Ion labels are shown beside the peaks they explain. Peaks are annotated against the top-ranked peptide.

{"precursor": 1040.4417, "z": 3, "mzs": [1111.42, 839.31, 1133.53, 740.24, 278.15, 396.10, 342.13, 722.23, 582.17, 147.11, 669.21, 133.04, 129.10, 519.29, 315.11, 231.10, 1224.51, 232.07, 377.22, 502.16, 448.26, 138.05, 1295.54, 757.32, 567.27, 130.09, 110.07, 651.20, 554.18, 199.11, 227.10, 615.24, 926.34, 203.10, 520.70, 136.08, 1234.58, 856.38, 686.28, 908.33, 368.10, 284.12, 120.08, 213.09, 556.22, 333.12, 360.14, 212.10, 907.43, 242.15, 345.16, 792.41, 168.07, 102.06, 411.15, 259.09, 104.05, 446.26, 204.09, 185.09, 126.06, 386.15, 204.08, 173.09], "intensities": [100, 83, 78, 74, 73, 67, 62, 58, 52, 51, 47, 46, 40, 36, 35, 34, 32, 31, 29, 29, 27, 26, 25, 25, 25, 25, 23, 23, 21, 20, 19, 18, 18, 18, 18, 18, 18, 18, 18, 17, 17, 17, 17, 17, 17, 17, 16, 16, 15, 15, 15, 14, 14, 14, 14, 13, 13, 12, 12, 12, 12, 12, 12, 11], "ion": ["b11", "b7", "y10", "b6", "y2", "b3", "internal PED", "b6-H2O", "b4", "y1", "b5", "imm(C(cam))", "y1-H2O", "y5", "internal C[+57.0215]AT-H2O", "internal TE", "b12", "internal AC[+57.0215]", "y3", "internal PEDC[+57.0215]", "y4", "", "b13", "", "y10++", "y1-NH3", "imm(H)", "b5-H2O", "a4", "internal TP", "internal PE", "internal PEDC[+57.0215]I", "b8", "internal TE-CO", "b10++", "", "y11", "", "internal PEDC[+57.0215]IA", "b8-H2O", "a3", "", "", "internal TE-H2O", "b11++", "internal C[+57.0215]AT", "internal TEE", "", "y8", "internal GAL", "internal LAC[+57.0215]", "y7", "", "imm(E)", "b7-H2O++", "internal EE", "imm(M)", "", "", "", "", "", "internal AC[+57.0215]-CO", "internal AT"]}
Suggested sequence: C[+39.9949]DHWSAVSGGALAC[+57.0215]ATEETPEDC[+57.0215]IAAVMK (0.70)
Neutral mass: 3118.303 Da

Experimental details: Sample source (organism): Rattus norvegicus. The sample: method: nanoLC-MS/MS, data-dependent acquisition, label-free. Proteins were proteolysed with trypsin.